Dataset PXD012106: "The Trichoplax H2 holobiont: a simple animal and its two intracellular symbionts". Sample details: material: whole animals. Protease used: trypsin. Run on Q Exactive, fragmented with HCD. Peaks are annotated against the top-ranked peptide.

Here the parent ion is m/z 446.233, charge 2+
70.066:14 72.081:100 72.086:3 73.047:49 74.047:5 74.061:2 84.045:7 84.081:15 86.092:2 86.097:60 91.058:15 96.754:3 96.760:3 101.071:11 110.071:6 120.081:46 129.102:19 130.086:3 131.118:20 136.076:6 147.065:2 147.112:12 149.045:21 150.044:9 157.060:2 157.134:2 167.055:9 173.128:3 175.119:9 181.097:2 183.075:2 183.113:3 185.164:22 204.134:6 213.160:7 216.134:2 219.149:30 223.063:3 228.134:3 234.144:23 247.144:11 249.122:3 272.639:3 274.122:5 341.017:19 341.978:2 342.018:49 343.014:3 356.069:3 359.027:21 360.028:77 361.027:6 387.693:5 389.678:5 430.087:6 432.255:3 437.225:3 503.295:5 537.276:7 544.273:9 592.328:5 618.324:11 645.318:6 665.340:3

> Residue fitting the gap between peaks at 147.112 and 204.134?
Observed difference: 57.022. Matching residue: glycine (G). Residue mass: 57.021.

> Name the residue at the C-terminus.
The residue is lysine (K).

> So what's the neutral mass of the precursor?
Evaluating 2 × (m/z − 1.00728) gives 890.451 Da.

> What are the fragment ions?
y1 +K: 147.112
y2 +G: 204.134
y5 +PNE: 544.273
y5^2+: 272.639
y6 +T: 645.318
b2 +VF: 247.144
y1-H2O: 129.102
y1-NH3: 130.086
y7-H2O^2+: 387.693
a2: 219.149
precursor-H2O^2+: 437.225
immonium P: 70.066
immonium V: 72.081
immonium T: 74.061
immonium E-H2O: 84.045
immonium K-NH3: 84.081
immonium F: 120.081

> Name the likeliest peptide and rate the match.
VFTPNEGK
Estimated confidence: 0.95

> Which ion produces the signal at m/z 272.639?
The signal at m/z 272.639 is annotated y5^2+: the last 5 residues (PNEGK), charge 2+.

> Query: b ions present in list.
b2.